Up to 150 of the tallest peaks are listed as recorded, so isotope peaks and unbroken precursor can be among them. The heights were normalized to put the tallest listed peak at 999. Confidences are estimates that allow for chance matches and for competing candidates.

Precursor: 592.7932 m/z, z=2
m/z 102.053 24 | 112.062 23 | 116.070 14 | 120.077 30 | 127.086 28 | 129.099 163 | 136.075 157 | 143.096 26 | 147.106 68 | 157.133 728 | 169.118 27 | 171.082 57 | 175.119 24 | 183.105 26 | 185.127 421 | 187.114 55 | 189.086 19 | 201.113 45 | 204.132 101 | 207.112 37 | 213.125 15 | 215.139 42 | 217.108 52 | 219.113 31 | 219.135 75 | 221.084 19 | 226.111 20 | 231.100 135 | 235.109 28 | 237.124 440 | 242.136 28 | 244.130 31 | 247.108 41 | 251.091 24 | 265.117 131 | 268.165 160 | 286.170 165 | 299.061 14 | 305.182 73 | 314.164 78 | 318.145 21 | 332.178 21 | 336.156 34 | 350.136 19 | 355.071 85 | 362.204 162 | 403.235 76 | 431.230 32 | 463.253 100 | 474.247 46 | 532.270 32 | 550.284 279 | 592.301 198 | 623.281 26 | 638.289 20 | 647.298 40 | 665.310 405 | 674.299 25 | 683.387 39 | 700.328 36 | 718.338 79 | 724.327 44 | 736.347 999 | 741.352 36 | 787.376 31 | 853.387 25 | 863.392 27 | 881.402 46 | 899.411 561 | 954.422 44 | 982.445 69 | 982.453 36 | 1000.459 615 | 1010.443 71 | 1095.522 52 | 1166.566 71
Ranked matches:
1. ALTYADSTGTGK (prob. 99%)
Chemical formula: C50H81N13O20
Precursor error: -0.2 ppm
Intensity explained: 72%
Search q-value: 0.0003
Residues whose order the peaks leave open: A1-L2, G11-K12
Annotated peaks:
| m/z | ion |
|---|---|
| 136.075 | imm. Y |
| 157.133 | a2 |
| 185.127 | b2 |
| 189.086 | internal ST |
| 204.132 | y2 |
| 207.112 | internal YA-CO |
| 215.139 | internal LT |
| 235.109 | internal YA |
| 237.124 | internal TY-CO |
| 247.108 | internal TY-H2O |
| 265.117 | internal TY |
| 268.165 | b3-H2O |
| 305.182 | y3 |
| 318.145 | internal TYA-H2O |
| 336.156 | internal TYA |
| 350.136 | internal YAD |
| 362.204 | y4 |
| 431.230 | b4-H2O |
| 463.253 | y5 |
| 532.270 | y6-H2O |
| 550.284 | y6 |
| 647.298 | y7-H2O |
| 665.310 | y7 |
| 718.338 | y8-H2O |
| 736.347 | y8 |
| 881.402 | y9-H2O |
| 899.411 | y9 |
| 982.445 | y10-H2O |
| 1000.459 | y10 |
| 1095.522 | y11-H2O |

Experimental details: Enzyme used for proteolysis: trypsin.